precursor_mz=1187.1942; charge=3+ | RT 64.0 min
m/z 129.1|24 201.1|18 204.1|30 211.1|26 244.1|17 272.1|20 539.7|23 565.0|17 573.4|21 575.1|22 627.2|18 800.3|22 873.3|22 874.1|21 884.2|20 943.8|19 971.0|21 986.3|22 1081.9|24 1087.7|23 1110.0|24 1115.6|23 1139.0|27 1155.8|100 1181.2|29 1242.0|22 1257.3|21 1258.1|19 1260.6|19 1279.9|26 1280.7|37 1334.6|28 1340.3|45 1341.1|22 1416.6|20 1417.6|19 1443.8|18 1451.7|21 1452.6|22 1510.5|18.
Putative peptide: SSSSASSFTSVVEETEGVDGDDTGLESVSSSGTPHK
Conf.: 0.60
Lower-ranked matches: other, 0.40
Neutral mass: 3558.561 Da
Explained peaks: 800.3 -> y8, 986.3 -> y10, 1115.6 -> y11, 943.8 -> b19++, 129.1 -> y1-H2O, 244.1 -> b3-H2O, 1087.7 -> b22++ or y22++, 1181.2 -> parent-H2O+++

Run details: The biological source of the sample is Mus musculus. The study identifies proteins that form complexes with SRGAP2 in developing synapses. Sample details: strain: Swiss; material: brain synaptic membrane fraction; time: postnatal day 15; extract: co-immunoprecipitation, on-bead tryptic digest. Digest: trypsin. The mass spectrometer used was Orbitrap Fusion, with HCD as the fragmentation method. Low-resolution MS/MS; allow 0.5 m/z on fragment masses.